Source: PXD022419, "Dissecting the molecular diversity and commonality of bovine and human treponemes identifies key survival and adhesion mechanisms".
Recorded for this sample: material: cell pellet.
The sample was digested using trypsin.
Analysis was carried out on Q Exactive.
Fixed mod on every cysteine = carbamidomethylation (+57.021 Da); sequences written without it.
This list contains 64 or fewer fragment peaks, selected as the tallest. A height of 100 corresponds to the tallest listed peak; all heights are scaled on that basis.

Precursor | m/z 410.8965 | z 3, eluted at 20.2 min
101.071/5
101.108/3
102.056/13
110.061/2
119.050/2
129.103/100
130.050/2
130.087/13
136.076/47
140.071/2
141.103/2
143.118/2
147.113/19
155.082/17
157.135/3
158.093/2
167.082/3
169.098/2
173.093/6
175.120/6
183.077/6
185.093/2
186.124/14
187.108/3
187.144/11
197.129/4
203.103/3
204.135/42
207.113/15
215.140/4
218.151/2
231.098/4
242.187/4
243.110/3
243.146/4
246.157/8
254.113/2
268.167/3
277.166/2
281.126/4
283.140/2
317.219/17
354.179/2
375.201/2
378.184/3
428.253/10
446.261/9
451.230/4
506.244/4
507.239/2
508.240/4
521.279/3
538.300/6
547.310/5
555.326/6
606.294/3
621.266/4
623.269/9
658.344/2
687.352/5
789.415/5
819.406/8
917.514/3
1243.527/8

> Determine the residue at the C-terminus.
Lysine, i.e. K.

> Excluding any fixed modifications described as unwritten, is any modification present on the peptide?
Negative.

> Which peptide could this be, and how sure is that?
EAIKNQTELGK (prob. 99%)

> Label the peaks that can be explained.
mz,ion
147.113,y1
204.135,y2
317.219,y3
446.261,y4
547.310,y5
789.415,y7
917.514,y8
129.103,y1-H2O
130.087,y1-NH3
186.124,y2-H2O
187.108,y2-NH3
428.253,y4-H2O
658.344,y6-NH3
183.077,b2-H2O
538.300,b5-H2O
102.056,a1
173.093,a2
101.071,imm(Q)
101.108,imm(K)
Likely also present: AYADGKDMEAR [z=3] - y1 175.120, y2 246.157, y3 375.201, y4 506.244, b6 606.294, y5 621.266